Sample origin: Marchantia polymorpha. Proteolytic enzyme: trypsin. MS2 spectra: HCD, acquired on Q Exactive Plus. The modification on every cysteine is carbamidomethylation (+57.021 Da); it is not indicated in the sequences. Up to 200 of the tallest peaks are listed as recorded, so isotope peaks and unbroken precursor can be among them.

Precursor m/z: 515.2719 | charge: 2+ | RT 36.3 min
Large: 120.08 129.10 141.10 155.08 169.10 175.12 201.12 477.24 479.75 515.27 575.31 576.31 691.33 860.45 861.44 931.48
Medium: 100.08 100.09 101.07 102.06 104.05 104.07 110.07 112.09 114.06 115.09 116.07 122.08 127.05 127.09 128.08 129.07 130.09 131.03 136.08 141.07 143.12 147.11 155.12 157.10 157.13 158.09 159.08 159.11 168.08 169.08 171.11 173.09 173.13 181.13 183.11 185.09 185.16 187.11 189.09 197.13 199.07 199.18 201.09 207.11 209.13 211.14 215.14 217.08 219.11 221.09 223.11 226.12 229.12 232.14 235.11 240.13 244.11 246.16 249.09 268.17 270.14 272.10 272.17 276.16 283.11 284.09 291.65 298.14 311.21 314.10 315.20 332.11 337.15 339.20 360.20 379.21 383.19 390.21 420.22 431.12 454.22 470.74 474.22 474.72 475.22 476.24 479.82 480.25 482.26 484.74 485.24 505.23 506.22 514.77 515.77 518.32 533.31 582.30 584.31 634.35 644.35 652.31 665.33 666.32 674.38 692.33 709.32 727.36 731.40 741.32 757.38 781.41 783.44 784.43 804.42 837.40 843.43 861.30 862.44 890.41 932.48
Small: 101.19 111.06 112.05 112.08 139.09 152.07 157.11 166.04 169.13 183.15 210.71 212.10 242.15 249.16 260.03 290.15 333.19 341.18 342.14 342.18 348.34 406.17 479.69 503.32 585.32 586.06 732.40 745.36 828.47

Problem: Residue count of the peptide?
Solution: Length: 11 residues.

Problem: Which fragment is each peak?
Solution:
m/z 175.12: y(1) +R
m/z 276.16: y(2) +T
m/z 333.19: y(3) +G
m/z 420.22: y(4) +S
m/z 477.24: y(5) +G
m/z 576.31: y(6) +V
m/z 691.33: y(7) +D
m/z 804.42: y(8) +L
m/z 861.44: y(9) +G
m/z 479.75: y(10)(2+) +P
m/z 169.10: b(2) +AP
m/z 226.12: b(3) +G
m/z 339.20: b(4) +L
m/z 454.22: b(5) +D
m/z 157.11: y(1)-H2O
m/z 158.09: y(1)-NH3
m/z 843.43: y(9)-H2O
m/z 470.74: y(10)-H2O(2+)
m/z 837.40: b(10)-H2O
m/z 141.10: a(2)
m/z 311.21: a(4)
m/z 515.27: precursor(2+)
m/z 268.17: internal PGL
m/z 383.19: internal PGLD
m/z 482.26: internal PGLDV
m/z 112.09: immonium R-NH3
m/z 480.25: y(10)(2+) isotope
m/z 515.77: precursor(2+) isotope
m/z 692.33: y(7) isotope
m/z 862.44: y(9) isotope

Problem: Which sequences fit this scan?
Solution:
1. APGLDVGSGTR - 99%